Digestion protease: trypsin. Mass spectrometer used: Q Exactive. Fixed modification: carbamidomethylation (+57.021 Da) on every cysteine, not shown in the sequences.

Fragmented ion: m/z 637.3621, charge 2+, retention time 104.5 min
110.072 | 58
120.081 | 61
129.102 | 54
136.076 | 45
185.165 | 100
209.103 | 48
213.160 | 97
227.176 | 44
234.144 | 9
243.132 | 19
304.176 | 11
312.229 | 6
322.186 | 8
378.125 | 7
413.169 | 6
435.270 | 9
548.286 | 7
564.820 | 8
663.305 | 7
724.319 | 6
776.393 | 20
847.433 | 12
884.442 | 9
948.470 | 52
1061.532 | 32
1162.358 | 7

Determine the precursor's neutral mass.
Evaluating 2 × (m/z − 1.00728) gives 1272.710 Da.

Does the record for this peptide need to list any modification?
No modification to report.

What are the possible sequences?
#1 IVITALDCLQK (0.99)

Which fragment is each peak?
185.165: a2; 213.160: b2; 129.102: y1-H2O; 948.470: y8; 776.393: y6; 847.433: y7; 663.305: y5; 548.286: y4

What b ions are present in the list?
b2.

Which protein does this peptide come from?
SEC7 domain-containing protein (agef-1, G5EFH7), residues 94 to 104.